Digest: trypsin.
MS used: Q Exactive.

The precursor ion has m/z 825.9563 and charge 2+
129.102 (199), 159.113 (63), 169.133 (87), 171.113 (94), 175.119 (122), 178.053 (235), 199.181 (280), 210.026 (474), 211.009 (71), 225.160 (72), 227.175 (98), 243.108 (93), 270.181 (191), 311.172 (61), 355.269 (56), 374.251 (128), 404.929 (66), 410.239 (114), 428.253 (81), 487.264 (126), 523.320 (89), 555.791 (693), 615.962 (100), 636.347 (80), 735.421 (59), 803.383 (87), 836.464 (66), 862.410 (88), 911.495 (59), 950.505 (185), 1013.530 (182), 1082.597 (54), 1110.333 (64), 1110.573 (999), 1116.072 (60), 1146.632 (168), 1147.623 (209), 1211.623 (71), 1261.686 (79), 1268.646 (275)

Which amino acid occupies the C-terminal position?
R = arginine.

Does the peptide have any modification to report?
Yes. Reportable: carbamidomethylation on C11.

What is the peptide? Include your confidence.
IGVIGTPPLGC[Carbamidomethyl]VPSQR
ID confidence: confident, 99%

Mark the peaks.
[(175.119, "y1+"), (487.264, "y4+"), (803.383, "y7+"), (1013.530, "y9+"), (1110.573, "y10+"), (555.791, "y10++"), (1211.623, "y11+"), (1268.646, "y12+"), (171.113, "b2+"), (270.181, "b3+"), (523.320, "b6-H2O+"), (1146.632, "b12-H2O+")]
Looks chimeric with: LIGDAAKNQVAMNPVNTVFDAKR (3+, m/z 824.77): b2+ 227.175, y3+ 374.251, y5+ 636.347, y7+ 836.464, b9+ 911.495, y8+ 950.505